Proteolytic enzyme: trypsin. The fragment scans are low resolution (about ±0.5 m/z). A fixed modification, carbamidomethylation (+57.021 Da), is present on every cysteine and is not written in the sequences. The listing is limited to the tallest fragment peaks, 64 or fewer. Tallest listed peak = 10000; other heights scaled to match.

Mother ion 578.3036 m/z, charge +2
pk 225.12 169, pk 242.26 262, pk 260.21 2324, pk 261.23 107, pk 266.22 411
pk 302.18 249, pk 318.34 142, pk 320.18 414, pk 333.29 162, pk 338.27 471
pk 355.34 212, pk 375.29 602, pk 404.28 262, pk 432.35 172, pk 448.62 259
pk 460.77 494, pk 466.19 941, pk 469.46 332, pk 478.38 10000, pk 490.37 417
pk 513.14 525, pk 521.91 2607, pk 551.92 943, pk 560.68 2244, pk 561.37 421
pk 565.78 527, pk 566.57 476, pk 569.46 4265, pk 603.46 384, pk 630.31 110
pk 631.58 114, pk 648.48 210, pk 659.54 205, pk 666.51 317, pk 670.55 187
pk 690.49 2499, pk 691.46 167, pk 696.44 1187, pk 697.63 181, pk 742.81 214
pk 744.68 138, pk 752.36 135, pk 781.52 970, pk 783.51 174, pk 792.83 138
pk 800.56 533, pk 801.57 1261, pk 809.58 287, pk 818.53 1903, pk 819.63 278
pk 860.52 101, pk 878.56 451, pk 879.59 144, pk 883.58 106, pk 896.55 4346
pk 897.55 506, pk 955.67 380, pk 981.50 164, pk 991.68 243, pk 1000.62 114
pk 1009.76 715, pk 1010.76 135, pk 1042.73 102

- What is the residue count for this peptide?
  10 residues in total.

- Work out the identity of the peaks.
  260.21	y(2) +LK
375.29	y(3) +D
490.37	y(4) +D
603.46	y(5) +I
690.49	y(6) +S
818.53	y(7) +Q
955.67	y(8) +H
478.38	y(8)(2+)
521.91	y(9)(2+) +S
338.27	b(3) +LSH
466.19	b(4) +Q
666.51	b(6) +SI
781.52	b(7) +D
896.55	b(8) +D
242.26	y(2)-H2O
800.56	y(7)-H2O
801.57	y(7)-NH3
320.18	b(3)-H2O
648.48	b(6)-H2O
878.56	b(8)-H2O
991.68	b(9)-H2O
569.46	precursor-H2O(2+)
691.46	y(6) isotope
819.63	y(7) isotope
879.59	b(8)-H2O isotope
897.55	b(8) isotope

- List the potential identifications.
  1. LSHQSIDDLK (confidence 0.99)

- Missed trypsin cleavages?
  None were missed.

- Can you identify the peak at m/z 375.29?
  Peak at m/z 375.29, assigned y(3): the last 3 residues (DLK), charge 1+.

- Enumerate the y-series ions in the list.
  y2, y3, y4, y5, y6, y7, y8 and y9.